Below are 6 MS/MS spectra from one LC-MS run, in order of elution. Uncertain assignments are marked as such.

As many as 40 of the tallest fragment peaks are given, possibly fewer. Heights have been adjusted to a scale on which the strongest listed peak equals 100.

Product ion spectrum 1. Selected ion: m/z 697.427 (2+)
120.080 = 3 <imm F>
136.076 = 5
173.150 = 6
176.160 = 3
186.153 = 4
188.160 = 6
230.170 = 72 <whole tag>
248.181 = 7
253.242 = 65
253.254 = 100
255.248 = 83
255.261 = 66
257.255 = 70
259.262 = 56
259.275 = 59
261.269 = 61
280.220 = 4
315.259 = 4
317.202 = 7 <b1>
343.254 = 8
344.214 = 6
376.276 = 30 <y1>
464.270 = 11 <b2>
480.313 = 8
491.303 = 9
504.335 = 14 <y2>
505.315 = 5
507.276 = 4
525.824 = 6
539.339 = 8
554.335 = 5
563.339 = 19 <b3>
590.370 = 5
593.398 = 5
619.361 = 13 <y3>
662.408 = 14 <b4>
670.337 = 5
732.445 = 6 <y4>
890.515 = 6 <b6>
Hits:
#1 (tmt)-SFVVIN(deam)QK(tmt) [99%]

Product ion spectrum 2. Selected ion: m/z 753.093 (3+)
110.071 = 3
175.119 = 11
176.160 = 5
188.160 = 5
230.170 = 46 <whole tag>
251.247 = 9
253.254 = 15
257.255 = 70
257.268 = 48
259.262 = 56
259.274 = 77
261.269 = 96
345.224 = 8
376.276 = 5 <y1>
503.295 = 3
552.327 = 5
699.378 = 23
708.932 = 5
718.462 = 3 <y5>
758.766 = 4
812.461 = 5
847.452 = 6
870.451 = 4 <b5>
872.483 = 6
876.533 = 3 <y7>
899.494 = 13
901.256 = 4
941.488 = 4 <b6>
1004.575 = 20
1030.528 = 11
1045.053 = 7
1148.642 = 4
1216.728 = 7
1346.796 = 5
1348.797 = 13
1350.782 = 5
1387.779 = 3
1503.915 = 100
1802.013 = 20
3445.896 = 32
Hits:
#1 K(tmt)FYSDAVPMIGTTAAVK(tmt) [25%]
#2 (tmt)-KFYSDAVPMIGTTAAVK(tmt) [25%]
#3 something else [50%]
Positional isomers that this scan does not fully resolve.

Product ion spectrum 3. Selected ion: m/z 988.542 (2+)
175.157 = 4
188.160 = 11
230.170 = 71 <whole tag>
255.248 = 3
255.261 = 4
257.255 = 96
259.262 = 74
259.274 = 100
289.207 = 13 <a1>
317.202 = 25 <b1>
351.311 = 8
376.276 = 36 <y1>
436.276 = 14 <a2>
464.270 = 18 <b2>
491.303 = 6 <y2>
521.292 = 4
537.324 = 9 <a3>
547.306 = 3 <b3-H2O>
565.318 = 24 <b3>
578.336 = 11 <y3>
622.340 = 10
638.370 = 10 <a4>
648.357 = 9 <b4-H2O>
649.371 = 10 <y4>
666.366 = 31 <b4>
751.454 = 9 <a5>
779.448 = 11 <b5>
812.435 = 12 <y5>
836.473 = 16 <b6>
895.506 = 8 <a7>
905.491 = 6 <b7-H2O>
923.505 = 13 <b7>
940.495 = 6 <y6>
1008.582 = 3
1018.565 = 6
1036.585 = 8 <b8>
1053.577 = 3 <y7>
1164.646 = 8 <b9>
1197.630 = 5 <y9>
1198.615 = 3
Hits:
#1 (tmt)-SFTTIGSLQYASDK(tmt) [75%]
#2 something else [25%]

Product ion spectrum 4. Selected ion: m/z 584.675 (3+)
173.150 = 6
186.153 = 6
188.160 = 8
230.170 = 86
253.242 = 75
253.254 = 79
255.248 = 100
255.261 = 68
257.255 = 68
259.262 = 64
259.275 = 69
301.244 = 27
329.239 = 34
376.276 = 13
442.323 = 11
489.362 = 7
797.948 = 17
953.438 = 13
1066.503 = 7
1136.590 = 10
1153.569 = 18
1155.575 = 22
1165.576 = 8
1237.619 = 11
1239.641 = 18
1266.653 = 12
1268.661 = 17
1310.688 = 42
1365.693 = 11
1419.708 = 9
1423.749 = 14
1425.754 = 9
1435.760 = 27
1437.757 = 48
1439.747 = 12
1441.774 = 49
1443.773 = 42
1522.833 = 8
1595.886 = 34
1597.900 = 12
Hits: unidentified

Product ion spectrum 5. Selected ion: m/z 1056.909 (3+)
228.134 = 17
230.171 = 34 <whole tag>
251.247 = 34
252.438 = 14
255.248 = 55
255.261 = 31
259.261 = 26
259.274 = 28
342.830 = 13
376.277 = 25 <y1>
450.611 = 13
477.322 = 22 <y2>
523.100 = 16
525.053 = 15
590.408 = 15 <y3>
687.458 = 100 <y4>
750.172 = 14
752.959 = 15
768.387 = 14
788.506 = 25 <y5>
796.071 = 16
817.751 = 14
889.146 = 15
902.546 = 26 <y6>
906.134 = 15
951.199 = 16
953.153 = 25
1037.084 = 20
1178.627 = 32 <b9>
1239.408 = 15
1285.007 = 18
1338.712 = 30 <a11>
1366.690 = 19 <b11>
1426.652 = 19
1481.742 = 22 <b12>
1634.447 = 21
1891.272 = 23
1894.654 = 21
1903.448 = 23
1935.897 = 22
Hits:
#1 (tmt)-RVTGSVSFDSTN(deam)GVQSTISLNTPLTK(tmt) [90%]

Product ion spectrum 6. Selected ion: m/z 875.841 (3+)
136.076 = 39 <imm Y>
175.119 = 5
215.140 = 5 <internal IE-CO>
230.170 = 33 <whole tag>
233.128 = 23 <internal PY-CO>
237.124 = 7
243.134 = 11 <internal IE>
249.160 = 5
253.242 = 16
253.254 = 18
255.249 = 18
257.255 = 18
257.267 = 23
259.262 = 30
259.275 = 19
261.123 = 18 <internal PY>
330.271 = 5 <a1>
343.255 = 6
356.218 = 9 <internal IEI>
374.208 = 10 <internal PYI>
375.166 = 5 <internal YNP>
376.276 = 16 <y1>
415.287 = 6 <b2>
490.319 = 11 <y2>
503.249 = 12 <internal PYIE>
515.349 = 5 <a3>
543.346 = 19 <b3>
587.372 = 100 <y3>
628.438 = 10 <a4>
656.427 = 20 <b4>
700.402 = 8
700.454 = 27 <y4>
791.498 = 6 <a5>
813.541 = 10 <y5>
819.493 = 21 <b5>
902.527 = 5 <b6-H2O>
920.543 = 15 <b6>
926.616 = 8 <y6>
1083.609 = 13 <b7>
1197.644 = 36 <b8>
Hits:
#1 K(tmt)GQLYTYNPYIEIIIPNK(tmt) [98%]

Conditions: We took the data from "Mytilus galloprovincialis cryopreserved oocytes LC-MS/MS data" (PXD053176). Taxonomy: Mytilus galloprovincialis. Conditions of this sample: material: oocytes; multiplexed conditions: seawater control, DMSO 1.5 M, ethylene glycol 1.5 M, each cryoprotectant with flash freezing or monitored slow freezing; fraction: 6. Proteins were subjected to digestion with trypsin. Measurements were performed with LTQ Orbitrap Elite as the instrument.